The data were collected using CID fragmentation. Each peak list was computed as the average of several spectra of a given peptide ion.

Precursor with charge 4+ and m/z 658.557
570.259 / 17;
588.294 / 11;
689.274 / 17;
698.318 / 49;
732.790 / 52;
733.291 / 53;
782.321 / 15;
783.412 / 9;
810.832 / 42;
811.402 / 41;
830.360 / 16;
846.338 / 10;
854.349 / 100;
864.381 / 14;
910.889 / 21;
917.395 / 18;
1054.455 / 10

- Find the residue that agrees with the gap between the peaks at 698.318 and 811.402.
  The residue matching the gap of 113.084 is leucine or isoleucine (L/I), residue mass 113.084.

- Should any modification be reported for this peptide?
  Yes, it is modified: carbamidomethylation on C13 and carbamidomethylation on C19.

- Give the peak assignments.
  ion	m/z
y6	830.360
y7 +S	917.395
y8 +H	1054.455
y10²⁺ +YC[+57.0215]	689.274
y11²⁺ +S	732.790
y12²⁺ +V	782.321
y13²⁺ +G	810.832
y14²⁺ +S	854.349
y15²⁺ +I	910.889
b4	570.259
b5 +Q	698.318
b6 +L	811.402
a6	783.412
y11²⁺ isotope	733.291

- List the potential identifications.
  FFFQQLISGVSYC[+57.0215]HSMQVC[+57.0215]HR (0.99)

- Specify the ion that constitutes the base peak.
  It is y14²⁺ at m/z 854.349: the last 14 residues (SGVSYCHSMQVCHR), charge 2+.

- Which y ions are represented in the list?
  y6, y7, y8, y10, y11, y12, y13, y14 and y15.

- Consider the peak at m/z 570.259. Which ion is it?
  mz=570.259; ion=b4; description=the first 4 residues (FFFQ), charge 1+

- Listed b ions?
  b4, b5 and b6.